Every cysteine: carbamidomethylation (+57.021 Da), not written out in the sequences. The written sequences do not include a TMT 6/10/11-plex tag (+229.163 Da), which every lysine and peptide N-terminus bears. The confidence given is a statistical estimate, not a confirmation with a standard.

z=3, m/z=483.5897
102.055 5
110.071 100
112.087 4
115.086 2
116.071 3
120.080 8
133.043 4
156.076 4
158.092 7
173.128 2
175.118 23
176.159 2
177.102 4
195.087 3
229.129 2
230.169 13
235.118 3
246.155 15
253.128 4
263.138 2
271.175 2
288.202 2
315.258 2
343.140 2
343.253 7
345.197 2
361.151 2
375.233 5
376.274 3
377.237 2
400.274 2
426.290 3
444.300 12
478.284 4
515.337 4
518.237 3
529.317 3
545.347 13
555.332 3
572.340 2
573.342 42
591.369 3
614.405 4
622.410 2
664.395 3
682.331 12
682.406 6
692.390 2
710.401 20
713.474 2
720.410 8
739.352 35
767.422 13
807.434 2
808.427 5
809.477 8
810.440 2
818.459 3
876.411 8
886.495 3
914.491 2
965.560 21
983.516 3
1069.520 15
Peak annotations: 110.071 is H immonium, 573.342 is b3, 739.352 is y6, 175.118 is y1, 710.401 is b4, 767.422 is b5, 230.169 is cleaved tag, 545.347 is a3, 444.300 is b2, 682.331 is y5, 876.411 is y7, 120.080 is F immonium, 343.253 is b1, 158.092 is y1-NH3, 682.406 is a4, 102.055 is E immonium, 375.233 is y3, 133.043 is C(cam) immonium, 112.087 is R-NH3 immonium, 555.332 is b3-H2O, 886.495 is a6, 426.290 is b2-H2O, 518.237 is y4-NH3, 195.087 is HG internal, 692.390 is b4-H2O, 914.491 is b6, 315.258 is a1, 343.140 is CSL-H2O internal, 288.202 is y2, 361.151 is CSL internal, 271.175 is y2-NH3
Potential peptides:
* LTEHGFCSLR (confident)
Modified residues: only the fixed ones; Backbone bonds with an ion: 9 of 9; Protein: Uncharacterized protein (NEMVEDRAFT_v1g214998, A7SNK8); Position in protein: 30-39; Species: Nematostella vectensis; Neutral mass: 1447.747 Da

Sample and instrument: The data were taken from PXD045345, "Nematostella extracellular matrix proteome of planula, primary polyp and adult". Species sampled: Nematostella vectensis. Protease used: trypsin. MS used: Q Exactive.